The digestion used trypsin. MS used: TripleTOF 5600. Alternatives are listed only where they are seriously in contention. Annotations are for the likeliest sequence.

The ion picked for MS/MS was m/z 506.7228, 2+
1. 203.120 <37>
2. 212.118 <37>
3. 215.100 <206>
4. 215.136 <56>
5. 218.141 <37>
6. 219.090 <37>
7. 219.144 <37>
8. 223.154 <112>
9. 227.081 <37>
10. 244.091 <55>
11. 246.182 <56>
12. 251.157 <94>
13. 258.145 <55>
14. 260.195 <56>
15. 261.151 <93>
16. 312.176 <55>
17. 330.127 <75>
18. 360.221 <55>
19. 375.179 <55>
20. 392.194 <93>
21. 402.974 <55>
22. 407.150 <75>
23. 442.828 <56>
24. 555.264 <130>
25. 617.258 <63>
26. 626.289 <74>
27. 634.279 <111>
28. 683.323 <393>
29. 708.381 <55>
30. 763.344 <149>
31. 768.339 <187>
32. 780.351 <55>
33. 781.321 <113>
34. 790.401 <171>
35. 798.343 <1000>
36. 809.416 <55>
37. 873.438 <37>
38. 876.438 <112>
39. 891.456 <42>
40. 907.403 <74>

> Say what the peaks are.
y2 +NK 261.151
y3 +M 392.194
y4 +Y 555.264
y5 +A 626.289
y6 +G 683.323
y7 +D 798.343
b2 +DV 215.100
b3 +D 330.127
y7-NH3 781.321
int. DGA 244.091
int. DGAY 407.150

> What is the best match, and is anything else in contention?
- DVDGAYMNK: 0.99